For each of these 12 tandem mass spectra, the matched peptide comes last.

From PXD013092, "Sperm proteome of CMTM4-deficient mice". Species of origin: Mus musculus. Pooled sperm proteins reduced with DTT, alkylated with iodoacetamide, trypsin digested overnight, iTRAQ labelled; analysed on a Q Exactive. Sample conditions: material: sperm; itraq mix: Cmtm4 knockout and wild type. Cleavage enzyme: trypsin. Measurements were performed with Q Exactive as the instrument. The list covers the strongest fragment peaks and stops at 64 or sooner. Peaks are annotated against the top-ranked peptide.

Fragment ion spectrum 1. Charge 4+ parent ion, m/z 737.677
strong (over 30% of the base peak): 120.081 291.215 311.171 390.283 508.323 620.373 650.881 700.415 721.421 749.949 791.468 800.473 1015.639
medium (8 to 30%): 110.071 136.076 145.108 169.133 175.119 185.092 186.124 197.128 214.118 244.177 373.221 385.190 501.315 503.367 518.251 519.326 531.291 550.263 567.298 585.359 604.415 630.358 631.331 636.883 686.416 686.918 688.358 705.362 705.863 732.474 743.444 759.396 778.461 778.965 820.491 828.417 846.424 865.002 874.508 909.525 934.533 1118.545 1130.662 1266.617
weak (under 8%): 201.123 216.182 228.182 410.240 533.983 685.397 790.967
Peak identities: 291.22 y1 +K[+144.1021]; 390.28 y2 +V; 519.33 y3 +E; 620.37 y4 +T; 721.42 y5 +T; 820.49 y6 +V; 934.53 y7 +N; 1130.66 y9 +PV; 244.18 b1 +[+144.1021]-V; 373.22 b2 +E; 531.29 b4 +TG; 630.36 b5 +V; 743.44 b6 +L; 1015.64 b7 +K[+144.1021]; 508.32 b7^2; 585.36 b9^2 +PG; 650.88 b10^2 +M; 700.42 b11^2 +V; 749.95 b12^2 +V; 800.47 b13^2 +T; 909.53 b15^2 +FA; 501.32 y3-H2O; 791.47 b13-H2O^2; 865.00 b14-H2O^2; 216.18 a1; 169.13 int(PV-CO); 186.12 int(VN-CO); 197.13 int(PV); 201.12 int(VT); 214.12 int(VN); 311.17 int(PVN); 385.19 int(PGMV); 410.24 int(PVNV); 120.08 imm F; 145.11 intact tag
Top hit: [+144.1021]-VETGVLK[+144.1021]PGMVVTFAPVNVTTEVK[+144.1021]
Conf.: 0.99
Not ruled out: n/a
Elemental formula: C126[13C]9H227N30[15N]3O37S
Monoisotopic mass: 2946.6829 Da
Explained intensity: 76%
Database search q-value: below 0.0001
From protein: Elongation factor 1-alpha 1 (Eef1a1, P10126)

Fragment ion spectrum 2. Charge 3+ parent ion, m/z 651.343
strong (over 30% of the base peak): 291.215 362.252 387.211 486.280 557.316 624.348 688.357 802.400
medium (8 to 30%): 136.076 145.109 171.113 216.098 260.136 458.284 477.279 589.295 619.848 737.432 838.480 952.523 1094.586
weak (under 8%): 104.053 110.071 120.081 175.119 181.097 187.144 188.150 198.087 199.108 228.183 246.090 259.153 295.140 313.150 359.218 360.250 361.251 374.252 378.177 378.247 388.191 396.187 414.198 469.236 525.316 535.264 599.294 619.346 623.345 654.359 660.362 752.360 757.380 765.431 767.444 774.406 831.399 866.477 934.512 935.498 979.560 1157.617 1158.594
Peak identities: 291.22 y1 +K[+144.1021]; 362.25 y2 +A; 477.28 y3 +D; 624.35 y4 +F; 737.43 y5 +I; 838.48 y6 +T; 952.52 y7 +N; 259.15 b1 +[+144.1021]-N; 387.21 b2 +Q; 486.28 b3 +V; 557.32 b4 +A; 688.36 b5 +M; 802.40 b6 +N; 934.51 y7-H2O; 935.50 y7-NH3; 774.41 y13-H2O^2; 359.22 a2; 458.28 a3; 660.36 a5; 171.11 int(VA); 181.10 int(PT-H2O); 198.09 int(TN-H2O); 199.11 int(PT); 216.10 int(TN); 246.09 int(MN); 295.14 int(NPT-H2O); 313.15 int(NPT); 414.20 int(PTNT); 104.05 imm M; 120.08 imm F; 145.11 intact tag
Top hit: [+144.1021]-NQVAMNPTNTIFDAK[+144.1021]
Conf.: 0.99
Not ruled out: n/a
Elemental formula: C79[13C]6H138N22[15N]2O26S
Monoisotopic mass: 1951.0077 Da
Explained intensity: 77%
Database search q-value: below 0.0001

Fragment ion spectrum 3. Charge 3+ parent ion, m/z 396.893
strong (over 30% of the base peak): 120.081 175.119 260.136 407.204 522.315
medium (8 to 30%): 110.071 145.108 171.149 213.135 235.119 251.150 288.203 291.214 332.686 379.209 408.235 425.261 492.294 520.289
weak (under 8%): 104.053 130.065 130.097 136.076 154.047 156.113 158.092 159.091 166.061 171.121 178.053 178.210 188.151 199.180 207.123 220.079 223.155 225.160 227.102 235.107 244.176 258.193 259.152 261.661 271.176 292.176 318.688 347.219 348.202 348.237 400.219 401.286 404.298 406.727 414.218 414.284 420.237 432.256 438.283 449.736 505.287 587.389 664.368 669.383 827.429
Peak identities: 175.12 y1 +R; 288.20 y2 +L; 425.26 y3 +H; 213.14 y3^2; 522.32 y4 +P; 261.66 y4^2; 669.38 y5 +F; 260.14 b1 +[+144.1021]-D; 407.20 b2 +F; 520.29 b3 +L; 158.09 y1-NH3; 271.18 y2-NH3; 408.24 y3-NH3; 505.29 y4-NH3; 379.21 a2; 492.29 a3; 207.12 int(PH-CO); 223.16 int(HL-CO); 235.12 int(PH); 251.15 int(HL); 348.20 int(PHL); 110.07 imm H; 120.08 imm F; 145.11 intact tag
Top hit: [+144.1021]-DFLFPHLR
Conf.: 0.99
Not ruled out: n/a
Elemental formula: C55[13C]3H85N14[15N]O12
Monoisotopic mass: 1187.6573 Da
Explained intensity: 73%
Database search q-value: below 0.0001
From protein: Rab3 GTPase-activating protein non-catalytic subunit (Rab3gap2, Q8BMG7)

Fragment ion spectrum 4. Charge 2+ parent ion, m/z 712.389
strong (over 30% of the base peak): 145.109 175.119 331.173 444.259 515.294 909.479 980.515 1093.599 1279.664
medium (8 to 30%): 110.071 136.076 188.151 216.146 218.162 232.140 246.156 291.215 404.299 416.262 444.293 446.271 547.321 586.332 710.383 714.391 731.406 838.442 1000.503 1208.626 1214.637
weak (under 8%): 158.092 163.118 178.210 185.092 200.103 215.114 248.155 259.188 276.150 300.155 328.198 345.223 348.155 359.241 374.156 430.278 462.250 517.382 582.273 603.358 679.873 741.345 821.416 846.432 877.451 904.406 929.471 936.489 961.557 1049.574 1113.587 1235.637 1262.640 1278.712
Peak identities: 175.12 y1 +R; 232.14 y2 +G; 345.22 y3 +I; 446.27 y4 +T; 547.32 y5 +T; 710.38 y6 +Y; 838.44 y7 +Q; 909.48 y8 +A; 980.52 y9 +A; 1093.60 y10 +L; 1208.63 y11 +D; 216.15 b1 +[+144.1021]-A; 331.17 b2 +D; 444.26 b3 +L; 515.29 b4 +A; 586.33 b5 +A; 714.39 b6 +Q; 877.45 b7 +Y; 158.09 y1-NH3; 215.11 y2-NH3; 328.20 y3-NH3; 821.42 y7-NH3; 188.15 a1; 416.26 a3; 200.10 int(AQ); 300.16 int(DLA); 136.08 imm Y; 145.11 intact tag
Top hit: [+144.1021]-ADLAAQYTTIGR
Conf.: 0.99
Not ruled out: n/a
Elemental formula: C59[13C]3H102N17[15N]O20
Monoisotopic mass: 1422.7589 Da
Explained intensity: 66%
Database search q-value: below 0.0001
From protein: N-sulfoglucosamine sulfohydrolase (Sgsh, Q9JHK6)

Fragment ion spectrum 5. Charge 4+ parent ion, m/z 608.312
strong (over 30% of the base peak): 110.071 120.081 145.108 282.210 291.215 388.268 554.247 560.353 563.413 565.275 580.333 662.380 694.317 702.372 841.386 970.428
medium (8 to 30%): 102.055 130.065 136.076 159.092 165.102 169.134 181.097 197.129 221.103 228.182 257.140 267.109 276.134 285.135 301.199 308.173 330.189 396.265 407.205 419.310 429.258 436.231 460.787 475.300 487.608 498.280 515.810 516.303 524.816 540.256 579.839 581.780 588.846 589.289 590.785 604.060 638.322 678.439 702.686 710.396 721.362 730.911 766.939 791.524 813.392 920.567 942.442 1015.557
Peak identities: 291.22 y1 +K[+144.1021]; 563.41 y2 +K[+144.1021]; 282.21 y2^2; 678.44 y3 +D; 791.52 y4 +L; 396.27 y4^2; 920.57 y5 +E; 460.79 y5^2; 524.82 y6^2 +Q; 588.85 y7^2 +Q; 662.38 y8^2 +F; 730.91 y9^2 +H; 487.61 y9^3; 308.17 b1 +[+144.1021]-Y; 436.23 b2 +Q; 565.28 b3 +E; 694.32 b4 +E; 841.39 b5 +F; 970.43 b6 +E; 554.25 b7^2 +H; 515.81 y6-H2O^2; 516.30 y6-NH3^2; 579.84 y7-H2O^2; 580.33 y7-NH3^2; 813.39 a5; 604.06 prec-NH3^4; 257.14 int(HF-CO); 267.11 int(EH); 276.13 int(FQ); 285.14 int(HF); 102.06 imm E; 110.07 imm H; 120.08 imm F; 136.08 imm Y; 145.11 intact tag
Top hit: [+144.1021]-YQEEFEHFQQELDK[+144.1021]K[+144.1021]
Conf.: 0.99
Not ruled out: n/a
Elemental formula: C102[13C]9H164N25[15N]3O33
Monoisotopic mass: 2429.2229 Da
Explained intensity: 68%
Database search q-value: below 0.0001
From protein: Protein ERGIC-53 (Lman1, Q9D0F3)

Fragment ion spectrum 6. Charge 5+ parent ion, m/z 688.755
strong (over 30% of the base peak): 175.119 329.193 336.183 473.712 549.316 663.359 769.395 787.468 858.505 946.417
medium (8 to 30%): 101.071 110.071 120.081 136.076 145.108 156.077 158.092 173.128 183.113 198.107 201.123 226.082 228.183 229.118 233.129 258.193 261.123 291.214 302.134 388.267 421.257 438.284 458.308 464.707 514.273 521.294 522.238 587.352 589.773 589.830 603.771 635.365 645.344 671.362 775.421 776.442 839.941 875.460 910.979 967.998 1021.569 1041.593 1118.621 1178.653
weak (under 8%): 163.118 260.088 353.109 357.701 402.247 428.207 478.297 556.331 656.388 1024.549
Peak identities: 175.12 y1 +R; 514.27 y5; 769.40 y8 +PSA; 1041.59 y9 +K[+144.1021]; 1178.65 y10 +H; 589.83 y10^2; 775.42 y14^2; 839.94 y15^2 +E; 875.46 y16^2 +A; 910.98 y17^2 +A; 258.19 b1 +[+144.1021]-I; 421.26 b2 +Y; 549.32 b3 +Q; 663.36 b4 +N; 776.44 b5 +I; 158.09 y1-NH3; 645.34 b4-H2O; 635.37 a4; 260.09 int(DGS); 101.07 imm Q; 110.07 imm H; 136.08 imm Y; 145.11 intact tag
Top hit: [+144.1021]-IYQNIQDGSLDLDAAESGVQHK[+144.1021]PSAPQGGR
Conf.: 0.85
Not ruled out: n/a
Elemental formula: C141[13C]6H235N43[15N]2O50
Monoisotopic mass: 3438.7371 Da
Explained intensity: 43%
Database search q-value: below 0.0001
From protein: Ras-related protein Rab-14 (Rab14, Q50HX0)

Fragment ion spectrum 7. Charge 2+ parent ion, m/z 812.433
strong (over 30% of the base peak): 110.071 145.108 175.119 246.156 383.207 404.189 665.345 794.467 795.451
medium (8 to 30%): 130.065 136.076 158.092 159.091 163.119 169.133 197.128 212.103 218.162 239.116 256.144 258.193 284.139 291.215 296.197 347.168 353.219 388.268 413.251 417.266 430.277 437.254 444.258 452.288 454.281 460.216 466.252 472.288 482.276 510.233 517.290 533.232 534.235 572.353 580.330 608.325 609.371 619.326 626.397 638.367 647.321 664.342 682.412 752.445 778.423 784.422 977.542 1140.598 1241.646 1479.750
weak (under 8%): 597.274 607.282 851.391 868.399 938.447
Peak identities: 175.12 y1 +R; 977.54 y8; 1140.60 y9 +Y; 1241.65 y10 +T; 246.16 b1 +[+144.1021]-T; 647.32 b4 +HTY; 938.45 b6 +YQ; 158.09 y1-NH3; 466.25 b3-H2O; 218.16 a1; 619.33 a4; 110.07 imm H; 136.08 imm Y; 145.11 intact tag
Top hit: [+144.1021]-THTYYQVLIDAR
Conf.: 0.99
Not ruled out: n/a
Elemental formula: C71[13C]3H114N19[15N]O21
Monoisotopic mass: 1622.8538 Da
Explained intensity: 32%
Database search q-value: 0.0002
From protein: Polymerase delta-interacting protein 2 (Poldip2, Q91VA6)

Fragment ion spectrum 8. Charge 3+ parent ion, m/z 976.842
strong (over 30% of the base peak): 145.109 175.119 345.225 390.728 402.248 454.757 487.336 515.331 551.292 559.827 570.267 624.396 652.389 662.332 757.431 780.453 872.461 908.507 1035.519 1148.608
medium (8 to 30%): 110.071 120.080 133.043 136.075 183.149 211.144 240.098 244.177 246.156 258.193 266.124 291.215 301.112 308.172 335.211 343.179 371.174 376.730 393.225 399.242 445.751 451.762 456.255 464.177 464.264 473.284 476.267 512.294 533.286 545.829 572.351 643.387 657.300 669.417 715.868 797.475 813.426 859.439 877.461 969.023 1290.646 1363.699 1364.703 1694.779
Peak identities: 175.12 y1 +R; 473.28 y4 +QGL; 572.35 y5 +V; 643.39 y6 +A; 757.43 y7 +N; 872.46 y8 +D; 1035.52 y9 +Y; 1148.61 y10 +I; 1363.70 y12 +NT; 244.18 b1 +[+144.1021]-V; 345.23 b2 +T; 402.25 b3 +G; 515.33 b4 +L; 652.39 b5 +H; 780.45 b6 +Q; 390.73 b6^2; 908.51 b7 +Q; 454.76 b7^2; 559.83 b9^2 +PL; 456.26 y4-NH3; 445.75 b7-H2O^2; 487.34 a4; 624.40 a5; 183.15 int(PL-CO); 211.14 int(PL); 266.12 int(HQ); 301.11 int(DNA); 308.17 int(GLH); 371.17 int(PLC[+57.0215]); 464.18 int(YDNA); 110.07 imm H; 133.04 imm C(cam); 136.08 imm Y; 145.11 intact tag; 1364.70 y12 isotope
Top hit: [+144.1021]-VTGLHQQPLC[+57.0215]TSVNTIYDNAVQGLR
Conf.: 0.99
Not ruled out: n/a
Elemental formula: C123[13C]3H206N37[15N]O40S
Monoisotopic mass: 2927.5045 Da
Explained intensity: 69%
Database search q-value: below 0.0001
From protein: Leucine-rich repeat-containing protein 59 (Lrrc59, Q922Q8)

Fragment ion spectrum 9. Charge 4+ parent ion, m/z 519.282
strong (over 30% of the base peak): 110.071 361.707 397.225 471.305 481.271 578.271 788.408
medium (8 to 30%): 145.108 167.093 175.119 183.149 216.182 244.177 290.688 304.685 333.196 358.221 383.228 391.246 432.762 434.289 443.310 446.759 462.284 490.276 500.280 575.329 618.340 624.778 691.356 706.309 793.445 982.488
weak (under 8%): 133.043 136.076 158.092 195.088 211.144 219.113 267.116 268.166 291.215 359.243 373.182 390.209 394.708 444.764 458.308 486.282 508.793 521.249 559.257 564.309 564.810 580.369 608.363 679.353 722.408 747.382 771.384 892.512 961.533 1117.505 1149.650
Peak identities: 175.12 y1 +R; 390.21 y4 +SGA; 521.25 y5 +M; 578.27 y6 +G; 691.36 y7 +I; 788.41 y8 +P; 394.71 y8^2; 982.49 y10 +GH; 244.18 b1 +[+144.1021]-V; 358.22 b2 +N; 471.31 b3 +I; 608.36 b4 +H; 304.69 b4^2; 333.20 b5^2 +G; 722.41 b6 +G; 361.71 b6^2; 793.45 b7 +A; 397.23 b7^2; 892.51 b8 +V; 446.76 b8^2; 490.28 b9^2 +S; 1149.65 b11 +LG; 575.33 b11^2; 158.09 y1-NH3; 373.18 y4-NH3; 771.38 y8-NH3; 961.53 b9-H2O; 481.27 b9-H2O^2; 216.18 a1; 443.31 a3; 580.37 a4; 167.09 int(HG-CO); 183.15 int(PI-CO); 195.09 int(HG); 211.14 int(PI); 268.17 int(PIG); 110.07 imm H; 145.11 intact tag
Top hit: [+144.1021]-VNIHGGAVSLGHPIGMSGAR
Conf.: 0.99
Not ruled out: n/a
Elemental formula: C86[13C]3H148N29[15N]O25S
Monoisotopic mass: 2073.1024 Da
Explained intensity: 77%
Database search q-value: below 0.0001
From protein: Acetyl-CoA acetyltransferase, mitochondrial (Acat1, Q8QZT1)

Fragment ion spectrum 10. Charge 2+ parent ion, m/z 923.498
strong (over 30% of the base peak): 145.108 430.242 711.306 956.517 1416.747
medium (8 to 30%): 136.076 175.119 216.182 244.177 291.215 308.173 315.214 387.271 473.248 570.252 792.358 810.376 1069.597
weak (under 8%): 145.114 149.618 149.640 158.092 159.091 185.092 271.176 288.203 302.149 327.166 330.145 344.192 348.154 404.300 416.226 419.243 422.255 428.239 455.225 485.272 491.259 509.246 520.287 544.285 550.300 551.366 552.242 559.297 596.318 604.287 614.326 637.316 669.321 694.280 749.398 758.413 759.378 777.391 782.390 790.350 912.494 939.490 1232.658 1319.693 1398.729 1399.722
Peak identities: 175.12 y1 +R; 288.20 y2 +L; 387.27 y3 +V; 758.41 y6 +QQD; 956.52 y8 +PT; 1069.60 y9 +L; 1232.66 y10 +Y; 1319.69 y11 +S; 1416.75 y12 +P; 244.18 b1 +[+144.1021]-V; 315.21 b2 +A; 430.24 b3 +D; 614.33 b5 +PS; 777.39 b6 +Y; 158.09 y1-NH3; 271.18 y2-NH3; 485.27 y4-NH3; 939.49 y8-NH3; 1398.73 y12-H2O; 1399.72 y12-NH3; 596.32 b5-H2O; 759.38 b6-H2O; 216.18 a1; 749.40 a6; 185.09 int(PS); 327.17 int(PTQ); 330.15 int(PSY-H2O); 348.15 int(PSY); 455.23 int(PTQQ); 570.25 int(PTQQD); 669.32 int(PTQQDV); 136.08 imm Y; 145.11 intact tag
Top hit: [+144.1021]-VADPSYLPTQQDVLR
Conf.: 0.99
Not ruled out: n/a
Elemental formula: C79[13C]3H132N21[15N]O26
Monoisotopic mass: 1844.9754 Da
Explained intensity: 67%
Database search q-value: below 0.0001
From protein: Guanine nucleotide-binding protein G(q) subunit alpha (Gnaq, P21279)

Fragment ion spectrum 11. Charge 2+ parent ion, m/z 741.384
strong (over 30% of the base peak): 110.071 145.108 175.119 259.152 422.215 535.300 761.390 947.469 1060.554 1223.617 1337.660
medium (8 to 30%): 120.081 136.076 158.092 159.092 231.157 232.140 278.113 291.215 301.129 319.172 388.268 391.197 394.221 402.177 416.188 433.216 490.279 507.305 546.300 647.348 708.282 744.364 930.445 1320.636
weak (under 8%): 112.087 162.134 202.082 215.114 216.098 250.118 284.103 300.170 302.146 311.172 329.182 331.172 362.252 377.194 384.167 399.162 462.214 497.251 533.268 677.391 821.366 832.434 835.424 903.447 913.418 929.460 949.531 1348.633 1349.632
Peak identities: 175.12 y1 +R; 232.14 y2 +G; 319.17 y3 +S; 433.22 y4 +N; 546.30 y5 +L; 647.35 y6 +T; 761.39 y7 +N; 947.47 y8 +W; 1060.55 y9 +I; 1223.62 y10 +Y; 259.15 b1 +[+144.1021]-N; 422.22 b2 +Y; 535.30 b3 +I; 835.42 b5 +WN; 158.09 y1-NH3; 215.11 y2-NH3; 302.15 y3-NH3; 416.19 y4-NH3; 744.36 y7-NH3; 929.46 y8-H2O; 930.45 y8-NH3; 231.16 a1; 394.22 a2; 507.31 a3; 202.08 int(NS); 216.10 int(NT); 300.17 int(IW); 301.13 int(WN); 311.17 int(NTL-H2O); 329.18 int(NTL); 384.17 int(WNT-H2O); 402.18 int(WNT); 112.09 imm R-NH3; 136.08 imm Y; 159.09 imm W; 145.11 intact tag
Top hit: [+144.1021]-NYIWNTLNSGR
Conf.: 0.99
Not ruled out: n/a
Elemental formula: C63[13C]3H100N19[15N]O19
Monoisotopic mass: 1480.7545 Da
Explained intensity: 71%
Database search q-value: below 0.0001
From protein: Citrate synthase (Csl, Q80X68)

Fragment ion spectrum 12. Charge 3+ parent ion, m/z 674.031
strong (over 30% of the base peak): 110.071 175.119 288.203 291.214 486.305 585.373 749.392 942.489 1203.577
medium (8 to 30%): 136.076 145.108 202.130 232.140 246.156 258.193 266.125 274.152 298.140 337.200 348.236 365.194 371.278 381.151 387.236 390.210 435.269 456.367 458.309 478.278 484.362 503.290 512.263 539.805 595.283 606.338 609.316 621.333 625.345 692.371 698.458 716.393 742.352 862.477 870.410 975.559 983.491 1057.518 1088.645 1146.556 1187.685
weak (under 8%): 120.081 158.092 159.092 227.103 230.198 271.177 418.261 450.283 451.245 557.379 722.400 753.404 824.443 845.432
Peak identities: 175.12 y1 +R; 288.20 y2 +I; 716.39 y6; 845.43 y7 +E; 942.49 y8 +P; 1057.52 y9 +D; 512.26 y13^3; 274.15 b1 +[+144.1021]-E; 387.24 b2 +I; 486.31 b3 +V; 585.37 b4 +V; 698.46 b5 +I; 418.26 b6^2 +H; 539.81 b8^2 +QD; 158.09 y1-NH3; 271.18 y2-NH3; 246.16 a1; 458.31 a3; 557.38 a4; 227.10 int(PE); 266.13 int(HQ); 298.14 int(PEA); 381.15 int(HQD); 478.28 int(VIHQ); 110.07 imm H; 145.11 intact tag
Top hit: [+144.1021]-EIVVIHQDPEALEDIR
Conf.: 0.99
Not ruled out: n/a
Elemental formula: C86[13C]3H146N23[15N]O29
Monoisotopic mass: 2019.0759 Da
Explained intensity: 57%
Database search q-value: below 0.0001
From protein: Isoleucine--tRNA ligase, cytoplasmic (Iars1, Q8BU30)